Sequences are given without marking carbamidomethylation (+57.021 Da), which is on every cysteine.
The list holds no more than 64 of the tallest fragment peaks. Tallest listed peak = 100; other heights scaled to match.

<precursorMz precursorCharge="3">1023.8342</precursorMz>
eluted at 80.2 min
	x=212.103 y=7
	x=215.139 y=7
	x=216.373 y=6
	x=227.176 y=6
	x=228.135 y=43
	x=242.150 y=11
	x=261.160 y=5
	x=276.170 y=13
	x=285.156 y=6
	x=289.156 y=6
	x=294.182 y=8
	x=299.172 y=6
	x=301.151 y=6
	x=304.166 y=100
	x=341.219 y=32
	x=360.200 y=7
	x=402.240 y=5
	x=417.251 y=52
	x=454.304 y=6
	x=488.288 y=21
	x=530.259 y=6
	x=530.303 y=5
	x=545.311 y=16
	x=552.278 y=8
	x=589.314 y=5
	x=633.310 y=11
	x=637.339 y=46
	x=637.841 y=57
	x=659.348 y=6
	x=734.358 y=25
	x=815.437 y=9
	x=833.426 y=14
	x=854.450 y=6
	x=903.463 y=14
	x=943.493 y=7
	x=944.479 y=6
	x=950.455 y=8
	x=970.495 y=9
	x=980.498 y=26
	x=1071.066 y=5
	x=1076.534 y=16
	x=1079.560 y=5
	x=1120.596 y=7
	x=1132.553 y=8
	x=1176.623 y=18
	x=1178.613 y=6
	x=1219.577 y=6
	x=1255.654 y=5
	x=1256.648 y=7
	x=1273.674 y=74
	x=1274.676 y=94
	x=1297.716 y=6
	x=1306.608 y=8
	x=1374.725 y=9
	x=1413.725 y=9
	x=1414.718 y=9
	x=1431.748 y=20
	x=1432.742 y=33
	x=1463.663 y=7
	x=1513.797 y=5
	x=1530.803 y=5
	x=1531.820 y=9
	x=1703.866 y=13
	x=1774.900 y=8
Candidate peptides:
1. LSMVDALEAVGYDVQTASSGMEGVEAVGQR, 80%
Interpreted peaks:
ion	m/z
a3	304.166
y3	360.200
y5	530.303
y6	659.348
y8	815.437
y9	944.479
y11	1132.553
y12	1219.577
y13	1306.608

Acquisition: Species of origin: Candidatus Nitrospira inopinata. Protein digestion was performed with trypsin. Instrument = Q Exactive HF; fragmentation = HCD.